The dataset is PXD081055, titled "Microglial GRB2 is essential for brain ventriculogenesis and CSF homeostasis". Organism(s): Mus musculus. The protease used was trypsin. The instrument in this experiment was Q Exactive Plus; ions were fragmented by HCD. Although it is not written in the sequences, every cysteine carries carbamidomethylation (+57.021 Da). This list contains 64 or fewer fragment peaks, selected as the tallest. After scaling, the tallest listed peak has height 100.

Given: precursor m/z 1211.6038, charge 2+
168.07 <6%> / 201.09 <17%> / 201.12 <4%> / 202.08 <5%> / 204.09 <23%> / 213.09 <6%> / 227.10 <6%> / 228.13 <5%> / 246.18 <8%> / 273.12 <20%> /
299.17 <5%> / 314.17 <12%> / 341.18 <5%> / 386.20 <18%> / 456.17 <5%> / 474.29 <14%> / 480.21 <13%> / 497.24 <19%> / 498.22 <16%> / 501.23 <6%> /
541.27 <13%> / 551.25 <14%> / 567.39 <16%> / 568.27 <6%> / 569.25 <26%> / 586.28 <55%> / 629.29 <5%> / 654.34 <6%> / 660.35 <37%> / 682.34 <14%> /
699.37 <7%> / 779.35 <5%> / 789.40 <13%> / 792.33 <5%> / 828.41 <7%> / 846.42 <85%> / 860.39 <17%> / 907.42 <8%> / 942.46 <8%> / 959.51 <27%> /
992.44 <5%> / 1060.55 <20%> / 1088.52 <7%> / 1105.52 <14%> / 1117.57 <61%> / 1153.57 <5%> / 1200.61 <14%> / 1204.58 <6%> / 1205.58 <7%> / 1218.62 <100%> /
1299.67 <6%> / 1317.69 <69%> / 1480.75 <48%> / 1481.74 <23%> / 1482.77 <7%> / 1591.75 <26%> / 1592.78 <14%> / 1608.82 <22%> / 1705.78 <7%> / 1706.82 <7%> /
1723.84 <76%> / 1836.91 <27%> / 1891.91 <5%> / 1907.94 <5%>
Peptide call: AEISNAIDQYVTGTIGEGEDLVK (0.99)
Chemical formula: C104H168N26O40 | Calculated mass: 2421.1911 Da | Mass error: +0.8 ppm | Explained intensity: 78% | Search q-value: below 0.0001 | Protein match: Bifunctional purine biosynthesis protein ATIC (Atic, Q9CWJ9) | Taxon: Mus musculus | Observed mass: 2421.193 Da | Order taken from the database: A1-E2, S4-N5, G18-E19, D20-L21, V22-K23
Peak labels: 246.18 y2, 474.29 y4, 660.35 y6, 789.40 y7, 846.42 y8, 959.51 y9, 1060.55 y10, 1117.57 y11, 1218.62 y12, 1317.69 y13, 1480.75 y14, 1608.82 y15, 1723.84 y16, 1836.91 y17, 1907.94 y18, 201.09 b2, 314.17 b3, 586.28 b6, 699.37 b7, 942.46 b9, 1105.52 b10, 1204.58 b11, 828.41 y8-18, 1200.61 y12-18, 1299.67 y13-18, 1706.82 y16-17, 497.24 b5-18, 498.22 b5-17, 568.27 b6-18, 569.25 b6-17, 682.34 b7-17, 201.12 internal-IS, 202.08 internal-SN, 273.12 internal-SNA, 299.17 internal-NAI, 386.20 internal-ISNA, 1205.58 b11 13C